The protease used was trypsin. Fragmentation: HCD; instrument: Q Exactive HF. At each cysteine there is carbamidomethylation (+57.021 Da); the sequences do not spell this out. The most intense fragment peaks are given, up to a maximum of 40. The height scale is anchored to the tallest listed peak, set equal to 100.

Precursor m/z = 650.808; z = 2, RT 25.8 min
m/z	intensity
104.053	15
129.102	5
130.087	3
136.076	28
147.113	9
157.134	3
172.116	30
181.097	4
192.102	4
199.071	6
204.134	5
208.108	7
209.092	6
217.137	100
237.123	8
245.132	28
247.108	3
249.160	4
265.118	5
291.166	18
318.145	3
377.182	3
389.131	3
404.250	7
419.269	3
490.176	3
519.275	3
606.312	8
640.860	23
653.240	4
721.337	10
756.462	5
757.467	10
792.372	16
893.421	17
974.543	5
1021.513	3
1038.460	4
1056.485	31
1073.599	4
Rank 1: MIYTADSDISGK (prob. 99%)
Modified residues: none
Elemental formula: C55H89N13O21S
Matched intensity: 71%
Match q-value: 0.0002
Observed mass: 1299.601 Da
Specificity: one end was not made by the enzyme
Assigned peaks: M immonium = 104.053, y1-H2O = 129.102, y1-NH3 = 130.087, Y immonium = 136.076, y1 = 147.113, y2 = 204.134, a2 = 217.137, int YT-CO = 237.123, b2 = 245.132, int YT-H2O = 247.108, int YT = 265.118, y3 = 291.166, int ADSD = 389.131, y4 = 404.250, y5 = 519.275, y6 = 606.312, y7 = 721.337, y8 = 792.372, y9 = 893.421, y10 = 1056.485